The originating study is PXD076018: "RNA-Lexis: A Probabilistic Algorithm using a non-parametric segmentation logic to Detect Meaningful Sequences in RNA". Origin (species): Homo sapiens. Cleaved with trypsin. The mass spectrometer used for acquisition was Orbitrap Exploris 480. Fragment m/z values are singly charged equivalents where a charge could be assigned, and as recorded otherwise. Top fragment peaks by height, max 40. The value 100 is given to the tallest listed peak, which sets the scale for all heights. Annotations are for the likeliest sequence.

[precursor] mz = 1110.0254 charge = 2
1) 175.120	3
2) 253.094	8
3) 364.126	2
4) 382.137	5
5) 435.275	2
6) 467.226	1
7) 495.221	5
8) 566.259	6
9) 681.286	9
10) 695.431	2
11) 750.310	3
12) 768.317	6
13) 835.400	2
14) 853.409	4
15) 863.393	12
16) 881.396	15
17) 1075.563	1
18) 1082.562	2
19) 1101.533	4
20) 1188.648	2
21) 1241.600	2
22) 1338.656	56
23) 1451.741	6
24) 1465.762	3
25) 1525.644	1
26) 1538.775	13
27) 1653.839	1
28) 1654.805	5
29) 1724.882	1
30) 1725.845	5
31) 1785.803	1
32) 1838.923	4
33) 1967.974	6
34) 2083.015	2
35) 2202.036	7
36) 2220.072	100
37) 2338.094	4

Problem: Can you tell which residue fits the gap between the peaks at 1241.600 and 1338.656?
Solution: The residue mass of proline (P) is 97.053, which matches the gap of 97.056.

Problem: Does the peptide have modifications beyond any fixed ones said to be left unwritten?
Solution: Reportable modification: yes; carbamidomethylation on C10.

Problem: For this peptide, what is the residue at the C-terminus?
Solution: Arginine [R].

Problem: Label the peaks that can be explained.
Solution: 175.120 is y(1), 253.094 is b(2), 364.126 is b(3)-H2O, 382.137 is b(3), 435.275 is y(3), 467.226 is a(4), 495.221 is b(4), 566.259 is b(5), 681.286 is b(6), 695.431 is y(5), 750.310 is b(7)-H2O, 768.317 is b(7), 853.409 is a(8), 863.393 is b(8)-H2O, 881.396 is b(8), 1241.600 is y(10), 1338.656 is y(11), 1451.741 is y(12), 1538.775 is y(13)

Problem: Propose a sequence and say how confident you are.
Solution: {"HDELADSLPC(cam)AEGEFIFLR": "firm, 99%"}

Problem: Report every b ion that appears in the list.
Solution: b2, b3, b4, b5, b6, b7 and b8.

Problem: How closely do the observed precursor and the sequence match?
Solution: theoretical_mz=1110.0255; error=-0.1 ppm.